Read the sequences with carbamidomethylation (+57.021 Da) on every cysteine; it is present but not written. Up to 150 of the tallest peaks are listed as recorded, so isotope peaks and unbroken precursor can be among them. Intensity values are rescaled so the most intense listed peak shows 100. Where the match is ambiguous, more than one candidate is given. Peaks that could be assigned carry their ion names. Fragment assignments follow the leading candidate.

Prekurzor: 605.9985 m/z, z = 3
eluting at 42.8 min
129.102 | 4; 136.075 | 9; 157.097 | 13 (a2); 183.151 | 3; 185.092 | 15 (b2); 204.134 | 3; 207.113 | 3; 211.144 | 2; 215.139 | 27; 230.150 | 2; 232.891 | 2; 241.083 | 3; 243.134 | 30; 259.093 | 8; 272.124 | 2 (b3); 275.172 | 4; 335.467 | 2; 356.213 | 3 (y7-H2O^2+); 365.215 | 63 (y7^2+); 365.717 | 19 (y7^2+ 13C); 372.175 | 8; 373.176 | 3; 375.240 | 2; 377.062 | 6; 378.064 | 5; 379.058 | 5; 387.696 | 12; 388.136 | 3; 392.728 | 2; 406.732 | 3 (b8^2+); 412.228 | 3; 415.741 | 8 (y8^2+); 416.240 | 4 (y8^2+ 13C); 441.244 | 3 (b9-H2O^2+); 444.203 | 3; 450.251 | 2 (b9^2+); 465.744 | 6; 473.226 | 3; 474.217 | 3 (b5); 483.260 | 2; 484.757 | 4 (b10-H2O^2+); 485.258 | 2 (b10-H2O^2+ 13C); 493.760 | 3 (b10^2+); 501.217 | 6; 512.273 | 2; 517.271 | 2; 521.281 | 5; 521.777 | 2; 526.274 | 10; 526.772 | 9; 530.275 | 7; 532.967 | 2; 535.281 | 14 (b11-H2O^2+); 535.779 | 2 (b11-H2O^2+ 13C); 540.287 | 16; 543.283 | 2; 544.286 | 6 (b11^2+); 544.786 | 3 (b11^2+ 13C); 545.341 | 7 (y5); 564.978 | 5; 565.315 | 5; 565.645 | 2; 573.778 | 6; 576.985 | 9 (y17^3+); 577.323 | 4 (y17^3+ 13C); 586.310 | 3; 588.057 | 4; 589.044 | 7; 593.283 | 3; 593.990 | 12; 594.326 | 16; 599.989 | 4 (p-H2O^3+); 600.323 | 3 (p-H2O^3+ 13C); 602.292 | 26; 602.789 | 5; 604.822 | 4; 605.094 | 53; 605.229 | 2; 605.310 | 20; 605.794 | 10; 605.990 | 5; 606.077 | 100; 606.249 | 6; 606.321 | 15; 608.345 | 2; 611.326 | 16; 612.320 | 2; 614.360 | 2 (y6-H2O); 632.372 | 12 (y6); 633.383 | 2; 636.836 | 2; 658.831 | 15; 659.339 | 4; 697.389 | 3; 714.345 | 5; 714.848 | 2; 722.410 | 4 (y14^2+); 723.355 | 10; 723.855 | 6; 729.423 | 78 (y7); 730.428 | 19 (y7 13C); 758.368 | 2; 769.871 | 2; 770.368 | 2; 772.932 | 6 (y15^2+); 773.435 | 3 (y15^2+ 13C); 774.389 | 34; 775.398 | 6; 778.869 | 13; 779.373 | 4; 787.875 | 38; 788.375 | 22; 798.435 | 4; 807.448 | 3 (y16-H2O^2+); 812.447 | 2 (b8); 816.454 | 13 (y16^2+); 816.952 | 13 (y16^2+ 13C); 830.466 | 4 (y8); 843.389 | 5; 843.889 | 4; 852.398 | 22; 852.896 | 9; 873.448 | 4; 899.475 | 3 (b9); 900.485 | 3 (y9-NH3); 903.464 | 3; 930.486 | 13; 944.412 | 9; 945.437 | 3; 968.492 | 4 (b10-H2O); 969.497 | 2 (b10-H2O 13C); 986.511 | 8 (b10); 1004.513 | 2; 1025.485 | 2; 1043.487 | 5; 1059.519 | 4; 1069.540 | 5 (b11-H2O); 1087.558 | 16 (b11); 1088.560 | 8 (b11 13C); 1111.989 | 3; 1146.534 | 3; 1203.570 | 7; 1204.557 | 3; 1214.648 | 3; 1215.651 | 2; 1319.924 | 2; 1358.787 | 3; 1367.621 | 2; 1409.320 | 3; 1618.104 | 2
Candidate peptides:
* SPSTTKPLSSTPSGSLLR, probability 0.99
Modified residues: none
Calculated monoisotopic mass: 1814.9738 Da
Residues the ladder does not order: K6-L8, G14-R18

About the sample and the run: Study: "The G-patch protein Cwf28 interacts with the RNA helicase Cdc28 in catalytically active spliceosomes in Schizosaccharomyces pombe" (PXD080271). In terms of species, the sample is from Schizosaccharomyces pombe. The study asks which proteins associate with the essential fission yeast G-patch protein Cwf28, to place it within the spliceosome. Native Cwf28-containing complexes were isolated by tandem affinity purification from a TAP-tagged strain and identified by LC-MS/MS. Two biological replicates were each measured in technical duplicate, with no control pulldown. Tandem affinity purification of Cwf28-TAP complexes; DTT reduction, iodoacetamide alkylation, overnight trypsin digestion, C18 microtip cleanup; nanoLC C18 60-min gradient on Orbitrap Elite, DDA Top15 HCD; technical duplicates; MaxQuant iBAQ. Sample details: strain: h- cwf28-TAP::KanMX4; genotype: Cwf28 C-terminally TAP-tagged; material: tandem affinity purification eluate from cells; treatment: bait: Cwf28-TAP; medium: YE + 5S, 32 °C; extract: tandem affinity purification, tryptic digest. Proteins were cut into peptides with trypsin. Fragmentation by HCD; spectra measured on LTQ Orbitrap Elite.